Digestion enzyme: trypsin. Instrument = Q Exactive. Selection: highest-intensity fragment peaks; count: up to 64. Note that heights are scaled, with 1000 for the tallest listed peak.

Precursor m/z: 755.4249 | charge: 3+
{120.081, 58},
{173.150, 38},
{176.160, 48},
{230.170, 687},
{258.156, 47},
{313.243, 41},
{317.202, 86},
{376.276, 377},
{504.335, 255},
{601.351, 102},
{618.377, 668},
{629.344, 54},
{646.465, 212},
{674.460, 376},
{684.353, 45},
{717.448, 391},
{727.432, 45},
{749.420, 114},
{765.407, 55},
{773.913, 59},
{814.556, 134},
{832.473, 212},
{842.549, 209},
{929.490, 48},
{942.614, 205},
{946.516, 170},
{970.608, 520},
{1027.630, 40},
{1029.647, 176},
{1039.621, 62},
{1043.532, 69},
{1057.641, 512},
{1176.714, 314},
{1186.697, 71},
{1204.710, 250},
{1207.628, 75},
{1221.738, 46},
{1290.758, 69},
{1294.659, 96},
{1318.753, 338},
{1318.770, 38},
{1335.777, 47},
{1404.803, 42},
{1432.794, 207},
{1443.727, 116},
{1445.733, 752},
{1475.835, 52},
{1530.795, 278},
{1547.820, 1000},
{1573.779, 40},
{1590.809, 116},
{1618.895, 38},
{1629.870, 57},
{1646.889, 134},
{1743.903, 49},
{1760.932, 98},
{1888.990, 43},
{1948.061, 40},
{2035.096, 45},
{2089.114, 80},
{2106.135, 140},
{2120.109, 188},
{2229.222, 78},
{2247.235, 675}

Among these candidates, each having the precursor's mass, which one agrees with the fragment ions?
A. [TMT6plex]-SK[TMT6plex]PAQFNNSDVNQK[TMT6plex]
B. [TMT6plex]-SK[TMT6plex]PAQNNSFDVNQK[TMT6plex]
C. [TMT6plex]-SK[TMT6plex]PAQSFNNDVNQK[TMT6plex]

Option: C; peptide: [TMT6plex]-SK[TMT6plex]PAQSFNNDVNQK[TMT6plex]. b and y ions that find a matching peak: 17 for A, 17 for B and 22 for C.

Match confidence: firm, 99%
What each peak is: {"376.276": "y1", "504.335": "y2", "618.377": "y3", "717.448": "y4", "832.473": "y5", "946.516": "y6", "1207.628": "y8", "1294.659": "y9", "1590.809": "y12", "1948.061": "y13", "317.202": "b1", "674.460": "b2", "842.549": "b4", "970.608": "b5", "1057.641": "b6", "1204.710": "b7", "1318.753": "b8", "1432.794": "b9", "1547.820": "b10", "1646.889": "b11", "1760.932": "b12", "1888.990": "b13", "601.351": "y3-NH3", "929.490": "y6-NH3", "1043.532": "y7-NH3", "1573.779": "y12-NH3", "1039.621": "b6-H2O", "1186.697": "b7-H2O", "1530.795": "b10-NH3", "765.407": "b10-H2O++", "1629.870": "b11-NH3", "1743.903": "b12-NH3", "646.465": "a2", "814.556": "a4", "942.614": "a5", "1029.647": "a6", "1176.714": "a7", "1290.758": "a8", "1404.803": "a9", "1618.895": "a11", "749.420": "precursor-H2O+++", "120.081": "imm. F", "230.170": "cleaved tag"}